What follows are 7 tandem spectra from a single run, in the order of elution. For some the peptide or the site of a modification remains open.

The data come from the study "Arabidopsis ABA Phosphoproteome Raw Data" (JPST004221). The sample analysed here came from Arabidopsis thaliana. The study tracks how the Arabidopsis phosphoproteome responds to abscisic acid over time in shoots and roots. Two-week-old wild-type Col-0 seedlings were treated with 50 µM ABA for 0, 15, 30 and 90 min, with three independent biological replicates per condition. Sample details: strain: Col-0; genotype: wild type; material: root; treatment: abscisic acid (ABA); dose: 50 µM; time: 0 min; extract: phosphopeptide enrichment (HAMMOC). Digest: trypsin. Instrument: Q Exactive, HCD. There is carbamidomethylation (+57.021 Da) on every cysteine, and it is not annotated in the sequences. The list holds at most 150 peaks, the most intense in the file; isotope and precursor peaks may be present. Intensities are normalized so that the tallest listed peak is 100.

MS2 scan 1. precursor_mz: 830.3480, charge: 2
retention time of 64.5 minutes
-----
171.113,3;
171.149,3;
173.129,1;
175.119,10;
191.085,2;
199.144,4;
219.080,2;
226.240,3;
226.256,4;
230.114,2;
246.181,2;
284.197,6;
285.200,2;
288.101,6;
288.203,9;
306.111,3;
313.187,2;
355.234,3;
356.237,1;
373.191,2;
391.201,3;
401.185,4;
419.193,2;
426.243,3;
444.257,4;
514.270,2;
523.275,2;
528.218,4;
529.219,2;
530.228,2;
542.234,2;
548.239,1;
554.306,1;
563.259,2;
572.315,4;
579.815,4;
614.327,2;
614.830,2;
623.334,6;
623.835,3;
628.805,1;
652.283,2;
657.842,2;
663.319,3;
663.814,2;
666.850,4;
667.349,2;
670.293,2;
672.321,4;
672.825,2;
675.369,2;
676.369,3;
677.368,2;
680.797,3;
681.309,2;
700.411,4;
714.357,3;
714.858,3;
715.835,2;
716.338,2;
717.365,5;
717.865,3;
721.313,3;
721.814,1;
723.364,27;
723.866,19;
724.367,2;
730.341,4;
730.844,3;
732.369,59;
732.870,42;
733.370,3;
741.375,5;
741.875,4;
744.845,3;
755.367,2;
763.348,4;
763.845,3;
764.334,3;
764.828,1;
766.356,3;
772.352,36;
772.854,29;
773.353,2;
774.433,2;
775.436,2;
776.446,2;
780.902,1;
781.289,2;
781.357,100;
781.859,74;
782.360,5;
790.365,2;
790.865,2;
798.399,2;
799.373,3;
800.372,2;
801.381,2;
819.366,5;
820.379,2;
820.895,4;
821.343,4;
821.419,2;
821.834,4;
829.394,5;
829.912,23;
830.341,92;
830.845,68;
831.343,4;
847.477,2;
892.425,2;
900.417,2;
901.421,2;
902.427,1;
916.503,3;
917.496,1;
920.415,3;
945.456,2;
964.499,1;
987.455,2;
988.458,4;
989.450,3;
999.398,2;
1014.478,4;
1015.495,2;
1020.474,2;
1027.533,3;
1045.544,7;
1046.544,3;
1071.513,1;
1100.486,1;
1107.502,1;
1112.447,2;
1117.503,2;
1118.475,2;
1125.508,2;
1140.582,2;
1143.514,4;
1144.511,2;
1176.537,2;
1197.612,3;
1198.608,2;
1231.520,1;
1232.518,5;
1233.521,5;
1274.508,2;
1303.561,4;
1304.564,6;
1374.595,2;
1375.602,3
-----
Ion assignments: 175.119 (y1 +R), 288.203 (y2 +L), 542.234 (y4 +SS[Phospho]), 670.293 (y5 +Q), 945.456 (y7 +FK), 1112.447 (y8 +S[Phospho]), 721.313 (y11 2+ +SIE), 219.080 (b2 +MS), 306.111 (b3 +S), 419.193 (b4 +I), 548.239 (b5 +E), 444.257 (y4-H3PO4), 572.315 (y5-H3PO4), 652.283 (y5-H2O), 700.411 (y6-H3PO4), 847.477 (y7-H3PO4), 1014.478 (y8-H3PO4), 1143.514 (y9-H3PO4), 628.805 (y10-H3PO4 2+), 672.321 (y11-H3PO4 2+), 715.835 (y12-H3PO4 2+), 288.101 (b3-H2O), 401.185 (b4-H2O), 764.334 (b7-H3PO4), 892.425 (b8-H3PO4), 1020.474 (b9-H3PO4), 1107.502 (b10-H3PO4), 1274.508 (b11-H3PO4), 191.085 (a2), 391.201 (a4), 781.357 (p-H3PO4 2+), 821.343 (p-H2O 2+), 821.834 (p-NH3 2+), 830.341 (p 2+), 672.825 (y11-H3PO4 2+ iso1), 716.338 (y12-H3PO4 2+ iso1), 721.814 (y11 2+ iso1), 781.859 (p-H3PO4 2+ iso1), 782.360 (p-H3PO4 2+ iso2), 830.845 (p 2+ iso1), 831.343 (p 2+ iso2), 1144.511 (y9-H3PO4 iso1)
Suggested sequence: MSSIES[Phospho]FKQSS[Phospho]LR
ID confidence: 70%
Runners-up: MSSIES[Phospho]FKQS[Phospho]SLR (30%)
These differ only in where the modification sits.

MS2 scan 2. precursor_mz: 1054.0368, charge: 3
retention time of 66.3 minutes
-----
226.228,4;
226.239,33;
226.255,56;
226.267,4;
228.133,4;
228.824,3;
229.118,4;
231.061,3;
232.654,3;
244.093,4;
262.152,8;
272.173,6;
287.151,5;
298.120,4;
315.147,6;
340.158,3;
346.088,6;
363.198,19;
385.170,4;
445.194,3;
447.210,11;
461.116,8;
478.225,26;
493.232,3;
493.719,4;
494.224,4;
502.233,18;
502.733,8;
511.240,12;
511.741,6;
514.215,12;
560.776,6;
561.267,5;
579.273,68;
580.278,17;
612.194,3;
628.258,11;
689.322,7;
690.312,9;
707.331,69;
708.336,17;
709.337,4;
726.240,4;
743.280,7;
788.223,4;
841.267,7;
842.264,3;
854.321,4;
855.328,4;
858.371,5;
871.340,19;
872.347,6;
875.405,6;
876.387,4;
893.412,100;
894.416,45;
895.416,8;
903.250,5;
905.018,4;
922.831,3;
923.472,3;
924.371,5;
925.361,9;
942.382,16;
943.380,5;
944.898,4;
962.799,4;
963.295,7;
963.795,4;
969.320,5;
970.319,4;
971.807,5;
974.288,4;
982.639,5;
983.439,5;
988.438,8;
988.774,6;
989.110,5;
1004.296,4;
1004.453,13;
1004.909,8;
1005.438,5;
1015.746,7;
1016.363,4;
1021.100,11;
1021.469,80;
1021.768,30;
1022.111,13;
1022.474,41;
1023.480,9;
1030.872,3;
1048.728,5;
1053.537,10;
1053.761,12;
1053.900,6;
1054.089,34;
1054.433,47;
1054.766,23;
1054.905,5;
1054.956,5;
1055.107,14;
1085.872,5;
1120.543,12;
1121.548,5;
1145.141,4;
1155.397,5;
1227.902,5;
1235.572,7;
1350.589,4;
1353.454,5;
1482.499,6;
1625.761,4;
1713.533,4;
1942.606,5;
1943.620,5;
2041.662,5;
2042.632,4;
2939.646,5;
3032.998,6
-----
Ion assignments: 262.152 (y2 +SR), 363.198 (y3 +T), 478.225 (y4 +D), 579.273 (y5 +T), 707.331 (y6 +Q), 893.412 (y7 +W), 447.210 (y7 2+), 1021.469 (y8 +Q), 511.240 (y8 2+), 1120.543 (y9 +V), 560.776 (y9 2+), 1235.572 (y10 +D), 1350.589 (y11 +D), 612.194 (b5), 726.240 (b6 +N), 841.267 (b7 +D), 969.320 (b8 +Q), 1155.397 (b10 +AD), 561.267 (y5-H2O), 689.322 (y6-H2O), 690.312 (y6-NH3), 875.405 (y7-H2O), 876.387 (y7-NH3), 1004.453 (y8-NH3), 502.233 (y8-H2O 2+), 385.170 (b4-H3PO4), 514.215 (b5-H3PO4), 628.258 (b6-H3PO4), 743.280 (b7-H3PO4), 871.340 (b8-H3PO4), 942.382 (b9-H3PO4), 1353.454 (b12-H3PO4), 1482.499 (b13-H3PO4), 1942.606 (b17-H3PO4), 2041.662 (b18-H3PO4), 228.133 (internal-VQ), 231.061 (internal-DD), 244.093 (internal-EN), 287.151 (internal-QW-CO), 315.147 (internal-QW), 346.088 (internal-DDD), 445.194 (internal-LSDE), 461.116 (internal-DDDD), 502.733 (y8-H2O 2+ iso1), 511.741 (y8 2+ iso1), 580.278 (y5 iso1), 708.336 (y6 iso1), 709.337 (y6 iso2), 842.264 (b7 iso1), 872.347 (b8-H3PO4 iso1), 894.416 (y7 iso1), 895.416 (y7 iso2), 943.380 (b9-H3PO4 iso1), 970.319 (b8 iso1), 1022.474 (y8 iso1), 1023.480 (y8 iso2), 1121.548 (y9 iso1), 1943.620 (b17-H3PO4 iso1)
Suggested sequence: S[Phospho]LSDENDQADS[Phospho]EEDDDDVQWQTDTSR
ID confidence: 55%
Runners-up: SLS[Phospho]DENDQADS[Phospho]EEDDDDVQWQTDTSR (40%)
These differ only in where the modification sits.

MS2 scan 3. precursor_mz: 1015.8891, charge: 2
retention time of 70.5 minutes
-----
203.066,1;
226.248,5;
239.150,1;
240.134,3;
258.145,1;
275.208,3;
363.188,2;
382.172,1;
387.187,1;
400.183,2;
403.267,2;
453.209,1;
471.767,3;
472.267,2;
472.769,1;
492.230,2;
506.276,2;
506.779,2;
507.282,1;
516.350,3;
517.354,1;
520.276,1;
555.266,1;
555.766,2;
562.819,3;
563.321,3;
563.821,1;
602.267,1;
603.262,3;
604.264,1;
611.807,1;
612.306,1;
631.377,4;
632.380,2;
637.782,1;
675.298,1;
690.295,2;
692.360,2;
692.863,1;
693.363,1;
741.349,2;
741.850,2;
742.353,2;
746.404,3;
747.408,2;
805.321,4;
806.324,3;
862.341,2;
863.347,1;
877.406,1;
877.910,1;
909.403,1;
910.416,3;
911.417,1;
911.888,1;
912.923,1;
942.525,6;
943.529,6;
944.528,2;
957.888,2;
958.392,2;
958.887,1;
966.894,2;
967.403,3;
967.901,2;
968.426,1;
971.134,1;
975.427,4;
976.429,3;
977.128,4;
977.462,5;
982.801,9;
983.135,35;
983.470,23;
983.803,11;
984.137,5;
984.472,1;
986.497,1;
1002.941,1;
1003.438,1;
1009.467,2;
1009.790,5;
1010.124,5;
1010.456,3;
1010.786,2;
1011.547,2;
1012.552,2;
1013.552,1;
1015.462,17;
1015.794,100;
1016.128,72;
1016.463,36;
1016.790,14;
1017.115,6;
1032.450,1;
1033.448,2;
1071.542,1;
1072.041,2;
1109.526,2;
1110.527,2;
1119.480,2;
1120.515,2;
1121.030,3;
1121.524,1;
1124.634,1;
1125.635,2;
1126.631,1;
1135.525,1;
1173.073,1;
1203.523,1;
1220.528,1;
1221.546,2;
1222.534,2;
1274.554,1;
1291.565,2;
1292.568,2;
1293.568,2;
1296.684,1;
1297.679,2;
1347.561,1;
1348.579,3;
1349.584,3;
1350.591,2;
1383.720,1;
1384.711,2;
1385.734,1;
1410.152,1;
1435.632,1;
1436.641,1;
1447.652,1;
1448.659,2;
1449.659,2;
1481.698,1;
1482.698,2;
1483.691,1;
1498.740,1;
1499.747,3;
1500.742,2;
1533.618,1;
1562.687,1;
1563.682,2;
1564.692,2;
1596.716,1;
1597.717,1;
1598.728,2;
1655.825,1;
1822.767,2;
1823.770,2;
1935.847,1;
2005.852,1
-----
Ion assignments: 363.188 (y3 +SEK), 492.230 (y4 +E), 910.416 (y8), 1009.467 (y9 +V), 1347.561 (y12 +NGS[Phospho]), 1533.618 (y14 +AD), 258.145 (y2-H2O), 1135.525 (y11-H3PO4), 1435.632 (y14-H3PO4), 400.183 (b5-H3PO4), 966.894 (p-H3PO4 2+), 911.417 (y8 iso1), 967.403 (p-H3PO4 2+ iso1), 967.901 (p-H3PO4 2+ iso2), 1436.641 (y14-H3PO4 iso1)
Suggested sequence: GSSS[Phospho]VADNGS[Phospho]VGDFVESEK
ID confidence: 40%
Runners-up: GSS[Phospho]SVADNGS[Phospho]VGDFVESEK (35%); GS[Phospho]SSVADNGS[Phospho]VGDFVESEK (10%)
These differ only in where the modification sits.
Species: Arabidopsis thaliana

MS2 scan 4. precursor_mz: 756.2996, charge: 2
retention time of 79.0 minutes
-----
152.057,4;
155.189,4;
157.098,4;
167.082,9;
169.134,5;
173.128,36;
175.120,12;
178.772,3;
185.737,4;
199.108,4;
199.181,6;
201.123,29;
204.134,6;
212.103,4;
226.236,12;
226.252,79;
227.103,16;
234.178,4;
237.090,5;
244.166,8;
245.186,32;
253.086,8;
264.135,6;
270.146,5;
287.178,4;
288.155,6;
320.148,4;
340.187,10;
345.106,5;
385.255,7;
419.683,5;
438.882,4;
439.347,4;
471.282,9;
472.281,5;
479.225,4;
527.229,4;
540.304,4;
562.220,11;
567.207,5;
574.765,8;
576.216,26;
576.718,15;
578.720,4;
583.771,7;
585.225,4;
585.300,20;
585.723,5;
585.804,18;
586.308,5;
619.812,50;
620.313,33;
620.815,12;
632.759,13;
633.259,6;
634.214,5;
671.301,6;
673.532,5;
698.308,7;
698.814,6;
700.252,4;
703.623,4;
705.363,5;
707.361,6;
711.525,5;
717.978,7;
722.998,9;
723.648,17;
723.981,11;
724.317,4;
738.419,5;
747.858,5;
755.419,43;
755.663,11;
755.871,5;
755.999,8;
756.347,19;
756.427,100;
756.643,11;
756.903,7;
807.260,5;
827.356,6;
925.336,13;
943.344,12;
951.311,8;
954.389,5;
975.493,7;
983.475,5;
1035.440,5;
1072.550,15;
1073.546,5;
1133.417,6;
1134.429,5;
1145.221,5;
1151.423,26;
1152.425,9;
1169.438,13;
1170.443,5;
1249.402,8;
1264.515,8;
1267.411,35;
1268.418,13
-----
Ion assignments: 245.186 (y2 +LI), 471.282 (y4 +PE), 201.123 (b2 +TV), 288.155 (b3 +S), 700.252 (b7), 1267.411 (b12), 540.304 (y5-H3PO4), 270.146 (b3-H2O), 943.344 (b10-H3PO4), 1169.438 (b12-H3PO4), 1249.402 (b12-H2O), 173.128 (a2), 340.187 (internal-PEL), 472.281 (y4 iso1), 1170.443 (b12-H3PO4 iso1), 1268.418 (b12 iso1)
Suggested sequence: TVSGTS[Phospho]SSSS[Phospho]PELI
ID confidence: 25%
Runners-up: TVSGTSS[Phospho]SSS[Phospho]PELI (15%); TVSGT[Phospho]SSSSS[Phospho]PELI (15%); TVSGTSSSS[Phospho]S[Phospho]PELI (5%)
These differ only in where the modification sits.

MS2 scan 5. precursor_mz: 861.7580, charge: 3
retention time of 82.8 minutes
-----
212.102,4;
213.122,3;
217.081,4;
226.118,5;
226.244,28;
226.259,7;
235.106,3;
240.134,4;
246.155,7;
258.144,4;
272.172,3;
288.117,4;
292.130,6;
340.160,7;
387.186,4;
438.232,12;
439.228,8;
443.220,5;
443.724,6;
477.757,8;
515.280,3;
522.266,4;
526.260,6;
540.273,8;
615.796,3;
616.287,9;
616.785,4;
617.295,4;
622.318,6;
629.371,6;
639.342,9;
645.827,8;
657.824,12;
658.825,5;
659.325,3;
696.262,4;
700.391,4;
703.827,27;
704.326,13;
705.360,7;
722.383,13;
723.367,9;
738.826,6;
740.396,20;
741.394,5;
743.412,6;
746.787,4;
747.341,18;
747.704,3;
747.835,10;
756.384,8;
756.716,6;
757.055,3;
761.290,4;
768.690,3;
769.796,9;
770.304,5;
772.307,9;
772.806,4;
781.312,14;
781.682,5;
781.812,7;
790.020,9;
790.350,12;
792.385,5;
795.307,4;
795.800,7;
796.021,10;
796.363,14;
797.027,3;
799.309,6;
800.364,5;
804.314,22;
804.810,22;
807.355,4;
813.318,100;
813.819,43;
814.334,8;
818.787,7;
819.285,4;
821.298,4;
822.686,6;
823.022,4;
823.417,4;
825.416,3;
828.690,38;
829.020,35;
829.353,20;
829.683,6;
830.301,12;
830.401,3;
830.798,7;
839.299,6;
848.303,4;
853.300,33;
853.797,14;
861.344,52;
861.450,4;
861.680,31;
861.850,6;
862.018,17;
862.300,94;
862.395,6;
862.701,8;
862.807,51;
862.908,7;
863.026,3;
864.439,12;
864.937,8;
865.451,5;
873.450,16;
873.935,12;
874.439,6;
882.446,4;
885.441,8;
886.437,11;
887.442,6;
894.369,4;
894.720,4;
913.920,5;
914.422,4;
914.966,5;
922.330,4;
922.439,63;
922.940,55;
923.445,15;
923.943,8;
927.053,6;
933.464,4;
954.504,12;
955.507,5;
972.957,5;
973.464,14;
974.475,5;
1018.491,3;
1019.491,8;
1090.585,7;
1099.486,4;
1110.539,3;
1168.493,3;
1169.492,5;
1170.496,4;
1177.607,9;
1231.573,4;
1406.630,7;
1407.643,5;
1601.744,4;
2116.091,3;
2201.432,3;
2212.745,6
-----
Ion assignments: 246.155 (y2 +AR), 629.371 (y6), 743.412 (y7 +N), 954.504 (y9 +PN), 477.757 (y9 2+), 1406.630 (y13), 703.827 (y13 2+), 747.341 (y14 2+ +S), 922.439 (y18 2+), 972.957 (y19 2+ +T), 540.273 (b5), 639.342 (b6 +V), 740.396 (b7 +T), 1090.585 (b11), 1177.607 (b12 +S), 738.826 (y14-NH3 2+), 873.450 (y18-H3PO4 2+), 913.920 (y18-NH3 2+), 522.266 (b5-H2O), 622.318 (b6-NH3), 722.383 (b7-H2O), 723.367 (b7-NH3), 340.160 (internal-PQN), 438.232 (internal-PPGVS), 439.228 (internal-PQNV), 443.220 (internal-QNVT), 704.326 (y13 2+ iso1), 741.394 (b7 iso1), 914.422 (y18-NH3 2+ iso1), 922.940 (y18 2+ iso1), 923.445 (y18 2+ iso2), 923.943 (y18 2+ iso3), 955.507 (y9 iso1), 1407.643 (y13 iso1)
Suggested sequence: LSPQNVTPPGVSPSTS[Phospho]PNNGNLVAR
ID confidence: 75%
Runners-up: LSPQNVTPPGVSPST[Phospho]SPNNGNLVAR (10%)
These differ only in where the modification sits.

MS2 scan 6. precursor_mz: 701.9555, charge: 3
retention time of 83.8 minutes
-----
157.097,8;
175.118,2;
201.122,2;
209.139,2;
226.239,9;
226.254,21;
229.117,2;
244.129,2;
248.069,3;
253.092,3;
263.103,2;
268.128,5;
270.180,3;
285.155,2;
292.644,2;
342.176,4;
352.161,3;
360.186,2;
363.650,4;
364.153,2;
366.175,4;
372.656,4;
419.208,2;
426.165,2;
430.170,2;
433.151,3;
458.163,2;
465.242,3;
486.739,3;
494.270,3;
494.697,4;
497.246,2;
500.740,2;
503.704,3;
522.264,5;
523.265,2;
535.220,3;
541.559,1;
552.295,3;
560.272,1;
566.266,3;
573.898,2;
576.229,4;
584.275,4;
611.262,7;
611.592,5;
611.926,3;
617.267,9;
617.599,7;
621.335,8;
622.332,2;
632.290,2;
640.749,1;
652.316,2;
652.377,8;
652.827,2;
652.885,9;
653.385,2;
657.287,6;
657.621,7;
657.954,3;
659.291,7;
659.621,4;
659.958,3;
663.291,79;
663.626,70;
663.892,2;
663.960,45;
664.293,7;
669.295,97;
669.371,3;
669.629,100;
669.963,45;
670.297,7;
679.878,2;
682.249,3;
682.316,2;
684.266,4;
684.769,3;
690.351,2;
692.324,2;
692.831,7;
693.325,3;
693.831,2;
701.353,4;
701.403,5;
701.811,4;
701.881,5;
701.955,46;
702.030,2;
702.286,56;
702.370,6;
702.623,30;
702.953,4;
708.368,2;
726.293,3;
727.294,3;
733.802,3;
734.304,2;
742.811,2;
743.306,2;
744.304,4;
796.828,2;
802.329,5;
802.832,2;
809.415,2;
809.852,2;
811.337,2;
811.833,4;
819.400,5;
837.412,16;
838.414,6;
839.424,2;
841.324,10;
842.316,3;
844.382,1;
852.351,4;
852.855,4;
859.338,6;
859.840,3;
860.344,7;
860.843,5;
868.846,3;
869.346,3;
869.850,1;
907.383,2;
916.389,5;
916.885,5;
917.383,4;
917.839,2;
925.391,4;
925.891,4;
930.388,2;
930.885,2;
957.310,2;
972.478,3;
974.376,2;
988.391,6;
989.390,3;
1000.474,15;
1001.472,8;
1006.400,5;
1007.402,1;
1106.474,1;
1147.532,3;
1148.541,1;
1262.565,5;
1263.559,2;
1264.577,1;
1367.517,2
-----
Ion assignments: 458.163 (y4), 682.249 (y6 +SH), 957.310 (y8 +DC), 917.839 (y15 2+), 974.376 (y16 2+ +L), 157.097 (b2 +GV), 270.180 (b3 +L), 522.264 (b5 +DH), 621.335 (b6 +V), 708.368 (b7 +S), 837.412 (b8 +E), 419.208 (b8 2+), 1000.474 (b9 +Y), 500.740 (b9 2+), 1147.532 (b10 +F), 1262.565 (b11 +D), 852.351 (b15 2+), 360.186 (y4-H3PO4), 497.246 (y5-H3PO4), 584.275 (y6-H3PO4), 292.644 (y6-H3PO4 2+), 744.304 (y7-H3PO4), 372.656 (y7-H3PO4 2+), 859.338 (y8-H3PO4), 430.170 (y8-H3PO4 2+), 1006.400 (y9-H3PO4), 503.704 (y9-H3PO4 2+), 742.811 (y13-H3PO4 2+), 811.337 (y14-H3PO4 2+), 868.846 (y15-H3PO4 2+), 925.391 (y16-H3PO4 2+), 690.351 (b7-H2O), 819.400 (b8-H2O), 930.388 (b17-H3PO4 2+), 494.270 (a5), 809.415 (a8), 972.478 (a9), 669.295 (p-H3PO4 3+), 701.955 (p 3+), 201.122 (internal-LD-CO), 229.117 (internal-LD), 248.069 (internal-CS), 253.092 (internal-DH), 263.103 (internal-FD), 352.161 (internal-DHV), 366.175 (internal-LDH), 426.165 (internal-YFD), 465.242 (internal-VLDH), 523.265 (b5 iso1), 669.629 (p-H3PO4 3+ iso1), 669.963 (p-H3PO4 3+ iso2), 670.297 (p-H3PO4 3+ iso3), 702.286 (p 3+ iso1), 702.623 (p 3+ iso2), 702.953 (p 3+ iso3), 838.414 (b8 iso1), 839.424 (b8 iso2), 852.855 (b15 2+ iso1), 869.346 (y15-H3PO4 2+ iso1), 869.850 (y15-H3PO4 2+ iso2), 925.891 (y16-H3PO4 2+ iso1), 930.885 (b17-H3PO4 2+ iso1), 1001.472 (b9 iso1), 1007.402 (y9-H3PO4 iso1), 1148.541 (b10 iso1), 1263.559 (b11 iso1)
Suggested sequence: GVLDHVSEYFDCSHGSS[Phospho]K
ID confidence: 75%
Runners-up: GVLDHVSEYFDCSHGS[Phospho]SK (25%)
These differ only in where the modification sits.

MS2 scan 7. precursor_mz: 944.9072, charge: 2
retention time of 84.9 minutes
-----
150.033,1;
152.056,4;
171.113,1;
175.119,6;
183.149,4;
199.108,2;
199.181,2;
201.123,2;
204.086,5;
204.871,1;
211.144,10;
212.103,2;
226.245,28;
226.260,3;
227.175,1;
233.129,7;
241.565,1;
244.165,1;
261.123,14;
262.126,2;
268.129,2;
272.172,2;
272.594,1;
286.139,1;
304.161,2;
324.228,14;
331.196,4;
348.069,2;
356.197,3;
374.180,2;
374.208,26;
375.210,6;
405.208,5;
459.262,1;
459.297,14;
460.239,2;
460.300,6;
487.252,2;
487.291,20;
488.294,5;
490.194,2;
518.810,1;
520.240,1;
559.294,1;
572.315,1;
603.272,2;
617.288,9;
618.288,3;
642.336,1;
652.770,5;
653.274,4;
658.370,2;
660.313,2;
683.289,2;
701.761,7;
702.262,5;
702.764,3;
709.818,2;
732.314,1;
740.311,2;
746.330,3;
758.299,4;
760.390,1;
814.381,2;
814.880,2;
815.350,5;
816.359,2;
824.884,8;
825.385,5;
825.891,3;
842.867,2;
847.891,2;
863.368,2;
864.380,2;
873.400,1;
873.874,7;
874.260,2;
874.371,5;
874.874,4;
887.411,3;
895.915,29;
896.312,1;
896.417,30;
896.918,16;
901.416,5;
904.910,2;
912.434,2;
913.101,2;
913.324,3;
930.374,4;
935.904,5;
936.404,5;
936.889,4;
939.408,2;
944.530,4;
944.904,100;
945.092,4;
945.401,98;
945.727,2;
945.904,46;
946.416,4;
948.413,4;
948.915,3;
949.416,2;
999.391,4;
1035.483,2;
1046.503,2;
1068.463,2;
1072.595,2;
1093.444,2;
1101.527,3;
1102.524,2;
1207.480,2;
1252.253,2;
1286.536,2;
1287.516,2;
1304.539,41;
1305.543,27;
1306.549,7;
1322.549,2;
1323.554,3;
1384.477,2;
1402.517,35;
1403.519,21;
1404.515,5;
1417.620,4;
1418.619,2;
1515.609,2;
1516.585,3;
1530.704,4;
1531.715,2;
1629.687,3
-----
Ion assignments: 175.119 (y1 +R), 304.161 (y2 +E), 405.208 (y3 +T), 520.240 (y4 +D), 617.288 (y5 +P), 746.330 (y6 +E), 913.324 (y7 +S[Phospho]), 1402.517 (y11), 701.761 (y11 2+), 1515.609 (y12 +L), 758.299 (y12 2+), 863.368 (y14 2+ +PL), 261.123 (b2 +YP), 374.208 (b3 +L), 487.291 (b4 +L), 815.350 (y7-H3PO4), 930.374 (y8-H3PO4), 1093.444 (y9-H3PO4), 1207.480 (y10-H3PO4), 1304.539 (y11-H3PO4), 652.770 (y11-H3PO4 2+), 1417.620 (y12-H3PO4), 1530.704 (y13-H3PO4), 814.381 (y14-H3PO4 2+), 356.197 (b3-H2O), 233.129 (a2), 459.297 (a4), 895.915 (p-H3PO4 2+), 935.904 (p-H2O 2+), 944.904 (p 2+), 183.149 (internal-PL-CO), 199.181 (internal-LL-CO), 211.144 (internal-PL), 212.103 (internal-PN), 227.175 (internal-LL), 324.228 (internal-PLL), 490.194 (internal-PNYD), 262.126 (b2 iso1), 375.210 (b3 iso1), 460.300 (a4 iso1), 488.294 (b4 iso1), 618.288 (y5 iso1), 653.274 (y11-H3PO4 2+ iso1), 702.262 (y11 2+ iso1), 702.764 (y11 2+ iso2), 814.880 (y14-H3PO4 2+ iso1), 816.359 (y7-H3PO4 iso1), 896.417 (p-H3PO4 2+ iso1), 896.918 (p-H3PO4 2+ iso2), 936.404 (p-H2O 2+ iso1), 945.401 (p 2+ iso1), 945.904 (p 2+ iso2), 1305.543 (y11-H3PO4 iso1), 1306.549 (y11-H3PO4 iso2), 1403.519 (y11 iso1), 1404.515 (y11 iso2), 1418.619 (y12-H3PO4 iso1), 1531.715 (y13-H3PO4 iso1)
Suggested sequence: YPLLPNYDS[Phospho]EPDTER
ID confidence: 99%
Runners-up: none
Stretches of unproven order: P5-D8